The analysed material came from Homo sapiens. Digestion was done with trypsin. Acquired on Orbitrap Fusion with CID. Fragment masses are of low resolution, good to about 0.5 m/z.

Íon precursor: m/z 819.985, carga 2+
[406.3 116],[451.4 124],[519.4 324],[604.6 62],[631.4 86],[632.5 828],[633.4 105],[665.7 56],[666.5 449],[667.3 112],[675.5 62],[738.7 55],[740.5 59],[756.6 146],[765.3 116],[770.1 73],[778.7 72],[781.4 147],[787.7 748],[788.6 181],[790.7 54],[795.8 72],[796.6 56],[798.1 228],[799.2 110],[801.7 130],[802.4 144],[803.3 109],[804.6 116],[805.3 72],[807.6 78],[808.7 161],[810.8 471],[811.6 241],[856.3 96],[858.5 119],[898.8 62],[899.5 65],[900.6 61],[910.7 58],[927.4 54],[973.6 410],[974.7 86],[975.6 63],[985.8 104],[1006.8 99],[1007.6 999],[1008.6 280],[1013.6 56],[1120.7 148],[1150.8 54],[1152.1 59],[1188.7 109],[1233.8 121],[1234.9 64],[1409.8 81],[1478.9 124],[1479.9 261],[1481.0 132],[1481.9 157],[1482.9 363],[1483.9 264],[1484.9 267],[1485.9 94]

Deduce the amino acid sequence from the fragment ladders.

Precursor neutral mass is 1637.955 Da (m/z 819.985, charge state 2+).

y series read C-terminus first; origin at water plus a proton (19.018):
y1 451.4: +432.4 = K(+304.21)
y3 666.5: +215.1 = perhaps N + T, or Q + S (order unknown)
y4 781.4: +114.9 = D
y5 910.7: +129.3 = E
y6 1007.6: +96.9 = P
y7 1120.7: +113.1 = L/I
y8 1233.8: +113.1 = L/I
Remainder from the last y ion to MH+: 405.2 = T with the terminal +304.21

b fragments, read from the N-terminus, starting with one proton (1.007):
b1 406.3: +405.3 = T with the terminal +304.21
b2 519.4: +113.1 = L/I
b3 632.5: +113.1 = L/I
b5 858.5: +226.0 = perhaps E + P, or L/I + L/I (order unknown)
b6 973.6: +115.1 = D
b8 1188.7: +215.1 = perhaps N + T, or Q + S (order unknown)
Remaining mass between the last b ion and MH+ - H2O: 432.3 = K(+304.21)

Reading, N- to C-terminus: [TMTpro]-TLLPED<gap 215.1>K[TMTpro] (unresolved stretches are given as masses). Each L may be isoleucine.

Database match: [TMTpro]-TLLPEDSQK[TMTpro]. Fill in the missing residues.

215.1: SQ, 215.091 by calculation
Total: 1637.949 Da calculated, 1637.955 Da from the precursor.

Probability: 0.99
Annotation: y6 (1007.6) | b3 (632.5) | precursor-18(2+) (810.8) | y3 (666.5) | b6 (973.6) | b2 (519.4) | y6 13C (1008.6) | y7 (1120.7) | y4 (781.4) | y1 (451.4) | y8 (1233.8) | b5 (858.5) | b1 (406.3) | y3 13C (667.3) | b8 (1188.7) | b3 13C (633.4) | b6 13C (974.7) | y8 13C (1234.9) | a3 (604.6) | y5 (910.7)